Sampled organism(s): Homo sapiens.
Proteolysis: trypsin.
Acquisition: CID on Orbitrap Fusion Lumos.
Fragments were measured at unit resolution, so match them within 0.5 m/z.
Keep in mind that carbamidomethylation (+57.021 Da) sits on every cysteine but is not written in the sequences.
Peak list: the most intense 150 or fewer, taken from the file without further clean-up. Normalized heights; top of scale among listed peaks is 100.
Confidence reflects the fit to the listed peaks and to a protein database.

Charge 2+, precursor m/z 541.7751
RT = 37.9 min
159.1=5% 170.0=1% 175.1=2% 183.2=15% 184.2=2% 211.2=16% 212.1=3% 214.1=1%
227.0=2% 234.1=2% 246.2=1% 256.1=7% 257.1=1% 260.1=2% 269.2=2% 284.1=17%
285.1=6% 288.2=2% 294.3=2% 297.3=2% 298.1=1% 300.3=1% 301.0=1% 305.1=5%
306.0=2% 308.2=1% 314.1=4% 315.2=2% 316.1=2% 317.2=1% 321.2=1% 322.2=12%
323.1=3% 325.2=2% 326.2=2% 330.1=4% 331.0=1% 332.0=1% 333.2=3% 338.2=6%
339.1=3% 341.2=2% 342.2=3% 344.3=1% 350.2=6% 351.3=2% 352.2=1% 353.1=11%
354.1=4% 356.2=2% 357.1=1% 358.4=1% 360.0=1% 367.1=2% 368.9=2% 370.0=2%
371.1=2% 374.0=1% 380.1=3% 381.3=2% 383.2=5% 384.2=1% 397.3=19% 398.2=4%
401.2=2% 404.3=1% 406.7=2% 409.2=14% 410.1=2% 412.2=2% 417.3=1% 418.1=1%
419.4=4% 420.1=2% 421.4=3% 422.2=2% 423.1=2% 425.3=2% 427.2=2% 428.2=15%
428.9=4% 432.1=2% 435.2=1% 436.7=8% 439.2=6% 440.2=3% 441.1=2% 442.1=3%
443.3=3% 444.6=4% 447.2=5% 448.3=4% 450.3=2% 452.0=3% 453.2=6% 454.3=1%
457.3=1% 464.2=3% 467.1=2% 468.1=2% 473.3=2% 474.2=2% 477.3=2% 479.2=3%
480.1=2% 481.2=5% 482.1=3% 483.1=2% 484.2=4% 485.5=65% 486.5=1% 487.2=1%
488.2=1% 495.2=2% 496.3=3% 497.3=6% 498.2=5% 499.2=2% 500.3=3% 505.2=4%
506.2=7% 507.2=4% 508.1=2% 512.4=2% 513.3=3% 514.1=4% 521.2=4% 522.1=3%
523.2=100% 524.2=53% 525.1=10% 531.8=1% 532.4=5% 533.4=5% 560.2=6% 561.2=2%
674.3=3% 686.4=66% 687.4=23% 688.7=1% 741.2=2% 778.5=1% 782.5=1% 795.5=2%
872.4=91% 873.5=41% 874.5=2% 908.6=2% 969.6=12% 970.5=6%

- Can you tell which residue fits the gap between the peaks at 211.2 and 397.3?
  Taking the difference yields 186.1, in agreement with tryptophan (W), residue mass 186.1.

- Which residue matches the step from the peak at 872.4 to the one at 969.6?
  That is a gap of 97.2, so it matches proline (P) (residue mass 97.1).

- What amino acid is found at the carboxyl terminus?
  Arginine, i.e. R.

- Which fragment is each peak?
  * 338.2 = y2 +YR
* 409.2 = y3 +A
* 523.2 = y4 +N
* 686.4 = y5 +Y
* 872.4 = y6 +W
* 969.6 = y7 +P
* 485.5 = y7^2
* 211.2 = b2 +LP
* 397.3 = b3 +W
* 674.3 = b5 +YN
* 908.6 = b7 +AY
* 183.2 = a2
* 159.1 = W immonium
* 398.2 = b3 iso1
* 410.1 = y3 iso1
* 687.4 = y5 iso1
* 873.5 = y6 iso1
* 970.5 = y7 iso1

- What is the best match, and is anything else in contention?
  LPWYNAYR, 0.99

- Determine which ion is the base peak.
  m/z 523.2 is identified as y4, representing the last 4 residues (NAYR), charge 1+.

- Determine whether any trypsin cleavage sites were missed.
  No missed cleavages.